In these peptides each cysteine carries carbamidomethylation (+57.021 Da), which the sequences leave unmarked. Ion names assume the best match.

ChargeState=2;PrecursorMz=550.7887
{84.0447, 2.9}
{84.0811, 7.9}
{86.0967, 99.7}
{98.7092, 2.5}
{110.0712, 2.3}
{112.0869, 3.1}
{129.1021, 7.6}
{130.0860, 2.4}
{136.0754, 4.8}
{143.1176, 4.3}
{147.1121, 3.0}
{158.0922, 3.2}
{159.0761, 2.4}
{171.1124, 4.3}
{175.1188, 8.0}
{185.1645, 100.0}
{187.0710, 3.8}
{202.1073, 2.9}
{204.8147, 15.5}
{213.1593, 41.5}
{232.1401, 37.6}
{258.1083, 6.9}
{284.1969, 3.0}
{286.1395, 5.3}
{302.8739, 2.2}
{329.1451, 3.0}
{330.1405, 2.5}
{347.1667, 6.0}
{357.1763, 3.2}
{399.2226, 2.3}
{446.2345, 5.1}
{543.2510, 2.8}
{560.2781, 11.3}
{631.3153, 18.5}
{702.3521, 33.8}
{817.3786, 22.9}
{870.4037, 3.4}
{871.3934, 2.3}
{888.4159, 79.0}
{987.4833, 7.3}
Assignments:
imm. L/I: 86.0967
imm. R-NH3: 112.0869
int VA-CO: 143.1176
y1-NH3: 158.0922
int AD-CO: 159.0761
int VA: 171.1124
y1: 175.1188
a2: 185.1645
int AD: 187.0710
b2: 213.1593
y2: 232.1401
int ADA: 258.1083
b3: 284.1969
int VAD: 286.1395
int NVD: 329.1451
y3-NH3: 330.1405
y3: 347.1667
int VADA: 357.1763
b4: 399.2226
y4: 446.2345
y5-NH3: 543.2510
y5: 560.2781
y6: 631.3153
y7: 702.3521
y8: 817.3786
y9-H2O: 870.4037
y9-NH3: 871.3934
y9: 888.4159
y10: 987.4833
Shortlist:
- IVADAANVDGR (prob. 99%)
Molecular formula: C45H77N15O17
Error: +0.6 ppm
Share of listed intensity explained: 91%
Bond coverage: 10 of 10
From protein: von Willebrand factor A domain-containing protein 8 (Vwa8, Q8CC88)
Location: 876-886
Protein's organism: Mus musculus

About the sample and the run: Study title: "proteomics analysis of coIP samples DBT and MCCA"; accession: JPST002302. Derived from Mus musculus. The sample: genotype: wild type; treatment: IgG control pull-down. Enzymatic digestion was performed using trypsin. Instrument used: Q Exactive. Fragmentation used: HCD.